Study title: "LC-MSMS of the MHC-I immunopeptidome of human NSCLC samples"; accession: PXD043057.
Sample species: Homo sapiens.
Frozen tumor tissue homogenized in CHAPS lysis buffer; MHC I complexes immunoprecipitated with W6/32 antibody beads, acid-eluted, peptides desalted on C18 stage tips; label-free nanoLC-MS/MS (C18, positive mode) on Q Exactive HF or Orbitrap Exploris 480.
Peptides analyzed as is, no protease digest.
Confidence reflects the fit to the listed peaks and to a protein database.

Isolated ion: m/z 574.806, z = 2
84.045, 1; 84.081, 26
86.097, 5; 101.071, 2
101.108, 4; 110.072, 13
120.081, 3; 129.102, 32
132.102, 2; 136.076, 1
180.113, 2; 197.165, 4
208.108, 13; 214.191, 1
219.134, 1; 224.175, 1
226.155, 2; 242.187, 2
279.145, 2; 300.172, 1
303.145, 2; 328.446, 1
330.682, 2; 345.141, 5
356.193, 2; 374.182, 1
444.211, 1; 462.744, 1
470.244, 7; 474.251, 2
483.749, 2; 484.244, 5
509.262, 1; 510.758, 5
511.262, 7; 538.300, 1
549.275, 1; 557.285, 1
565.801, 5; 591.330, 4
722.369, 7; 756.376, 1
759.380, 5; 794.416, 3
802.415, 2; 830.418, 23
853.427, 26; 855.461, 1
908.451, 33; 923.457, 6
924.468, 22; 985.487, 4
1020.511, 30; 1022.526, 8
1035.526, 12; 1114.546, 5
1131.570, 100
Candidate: KPEQQRYSL
Confidence in the match: 90%
Modifications: none; Calculated mass: 1147.5986 Da; Cleavages seen: 6 of 8; Protein match: Ribonuclease P protein subunit p29 (POP4, O95707); Position in protein: 90-98; Taxon: Homo sapiens; Observed mass: 1147.597 Da
Marked peaks: y1 (132.102); y2 (219.134); y4 (538.300); y6 (794.416); y7 (923.457); y8 (1020.511); y8(2+) (510.758); b2 (226.155); b8(2+) (509.262); a1 (101.108); prec-H2O(2+) (565.801); imm(E-H2O) (84.045); imm(K-NH3) (84.081); imm(L/I) (86.097); imm(Q) (101.071); imm(Y) (136.076)
Likely co-fragmented peptide: QPAPPREAHF [z=2] - y2 (303.145); y3 (374.182); y6 (756.376); y7 (853.427); y8 (924.468)